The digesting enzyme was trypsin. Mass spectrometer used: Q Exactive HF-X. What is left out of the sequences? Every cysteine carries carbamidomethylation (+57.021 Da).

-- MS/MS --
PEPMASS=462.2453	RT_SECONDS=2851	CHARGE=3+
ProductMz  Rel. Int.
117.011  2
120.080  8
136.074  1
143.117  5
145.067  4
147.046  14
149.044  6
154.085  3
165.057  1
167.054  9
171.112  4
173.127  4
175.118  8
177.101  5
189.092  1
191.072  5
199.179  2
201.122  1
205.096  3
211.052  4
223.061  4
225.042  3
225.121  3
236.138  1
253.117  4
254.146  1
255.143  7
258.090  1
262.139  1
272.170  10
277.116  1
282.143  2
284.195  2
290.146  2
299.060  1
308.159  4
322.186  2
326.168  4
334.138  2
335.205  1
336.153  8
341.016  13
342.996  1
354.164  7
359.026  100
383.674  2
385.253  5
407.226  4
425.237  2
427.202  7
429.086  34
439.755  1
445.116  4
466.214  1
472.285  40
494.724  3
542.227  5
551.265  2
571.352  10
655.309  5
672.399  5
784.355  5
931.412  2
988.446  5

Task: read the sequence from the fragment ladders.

Precursor m/z 462.2453, charge 3+, neutral mass 1383.714 Da.

y ladder, read from the C-terminal end, beginning with water plus a proton (19.018):
y1 175.118: +156.100 = R
y2 290.146: +115.028 = D
y3 427.202: +137.056 = H
y4 542.227: +115.025 = D
y5 655.309: +113.082 = L/I
y6 784.355: +129.046 = E
y7 931.412: +147.057 = F
y8 988.446: +57.034 = G
Last y -> MH+ (whole peptide): 396.28 = a gap that this step does not resolve

b series (read from the N-terminus; start 1.007, a proton):
b2 171.112: +170.105 = a gap that fits A + V, or G + L/I (order open)
b3 284.195: +113.083 = L/I

Given the precursor mass, the b ion at 284.195 and the y ion at 988.446 break bonds that are 113.09 apart: L/I

These steps get as far as [170.105 Da]LLGFELDHDR, leaving the gaps open. L = Leu or Ile.

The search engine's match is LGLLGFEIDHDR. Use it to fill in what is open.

Gap 170.105 -> LG (170.106)
Total: 1383.715 Da calculated, 1383.714 Da from the precursor.

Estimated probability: 99%
Identified fragments:
mz,ion
175.118,y1
290.146,y2
427.202,y3
542.227,y4
655.309,y5
784.355,y6
931.412,y7
466.214,y7(2+)
988.446,y8
494.724,y8(2+)
551.265,y9(2+)
171.112,b2
284.195,b3
205.096,y3-18(2+)
383.674,y6-18(2+)
143.117,a2
120.080,F immonium